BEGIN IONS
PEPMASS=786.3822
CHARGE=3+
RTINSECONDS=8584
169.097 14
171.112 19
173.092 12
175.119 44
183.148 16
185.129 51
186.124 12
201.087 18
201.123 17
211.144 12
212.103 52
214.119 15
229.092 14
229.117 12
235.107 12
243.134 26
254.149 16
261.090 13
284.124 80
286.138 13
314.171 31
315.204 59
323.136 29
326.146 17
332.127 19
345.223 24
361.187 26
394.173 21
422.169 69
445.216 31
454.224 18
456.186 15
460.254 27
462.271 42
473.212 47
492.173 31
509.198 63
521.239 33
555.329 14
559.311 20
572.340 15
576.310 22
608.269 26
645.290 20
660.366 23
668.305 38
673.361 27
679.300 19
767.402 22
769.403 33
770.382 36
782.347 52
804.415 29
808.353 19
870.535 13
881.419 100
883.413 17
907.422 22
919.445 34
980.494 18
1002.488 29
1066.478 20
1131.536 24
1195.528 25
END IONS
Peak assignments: {"y1": 175.119, "y3": 345.223, "y4": 460.254, "y5": 559.311, "y6": 660.366, "y8": 804.415, "y9": 919.445, "y10": 1066.478, "y11": 1195.528, "b3": 323.136, "b4": 394.173, "b5": 509.198, "b6": 608.269, "b7": 679.300, "y10-CH4SO": 1002.488, "b5-NH3": 492.173, "PAD internal": 284.124, "ADV internal": 286.138, "ALE internal": 314.171}
Rank 1: [Gln->pyro-Glu]-QNPADVAVLSALEM[Oxidation]DGSTVDAVR
Probability correct: 0.99
Elemental formula: C98H161N27O38S; Theoretical neutral mass: 2356.1217 Da; Mass error: +1.3 ppm; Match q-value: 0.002; From protein: Elongation factor Ts (tsf, Q1LNF7); Protein's organism: Cupriavidus metallidurans; Stretches of unproven order: Q1-P3, V8-L12, G16-S17, A21-V22

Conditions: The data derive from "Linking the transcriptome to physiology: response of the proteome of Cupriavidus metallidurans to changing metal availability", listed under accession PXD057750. The sample originates from Cupriavidus metallidurans CH34. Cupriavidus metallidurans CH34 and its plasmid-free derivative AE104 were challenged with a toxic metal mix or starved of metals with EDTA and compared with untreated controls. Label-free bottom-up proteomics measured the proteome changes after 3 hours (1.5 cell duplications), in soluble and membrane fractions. Sample details: medium: Tris-buffered mineral salt medium with sodium gluconate. Cleavage enzyme: trypsin. Run on Orbitrap Exploris 480, fragmented with HCD.